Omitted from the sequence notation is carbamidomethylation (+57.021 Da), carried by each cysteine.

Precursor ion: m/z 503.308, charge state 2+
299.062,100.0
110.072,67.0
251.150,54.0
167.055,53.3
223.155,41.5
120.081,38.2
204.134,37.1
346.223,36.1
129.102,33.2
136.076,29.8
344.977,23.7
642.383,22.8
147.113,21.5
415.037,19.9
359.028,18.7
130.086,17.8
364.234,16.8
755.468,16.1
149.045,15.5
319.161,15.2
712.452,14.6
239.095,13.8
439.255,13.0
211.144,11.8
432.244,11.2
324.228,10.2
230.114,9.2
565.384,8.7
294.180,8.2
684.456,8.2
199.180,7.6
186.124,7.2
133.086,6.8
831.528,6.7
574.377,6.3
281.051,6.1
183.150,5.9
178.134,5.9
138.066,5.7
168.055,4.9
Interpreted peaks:
- H immonium, 110.07
- y1-H2O, 129.10
- y1-NH3, 130.09
- y1, 147.11
- internal LP-CO, 183.15
- y2-H2O, 186.12
- y2, 204.13
- internal LP, 211.14
- a2, 223.16
- b2, 251.15
- y3, 319.16
- internal LLP, 324.23
- b3-H2O, 346.22
- b3, 364.23
- y4, 432.24
- internal PLLD, 439.26
- b5, 574.38
- y6, 642.38
- y7, 755.47
Peptide candidates:
1) HLLPLLDGK 0.99
Elemental formula: C47H80N12O12 | Calculated mass: 1004.6019 Da | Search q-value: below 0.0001 | Protein match: Uncharacterized protein (CHLRE_16g680342v5, A0A2K3CVY4) | Residues: 491-499 | Observed mass: 1004.601 Da | Stretches of unproven order: H1-L2, P4-L5

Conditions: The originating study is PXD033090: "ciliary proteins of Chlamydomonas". The sample analysed here came from Chlamydomonas reinhardtii. Enzyme: trypsin. Acquired on Q Exactive HF with HCD.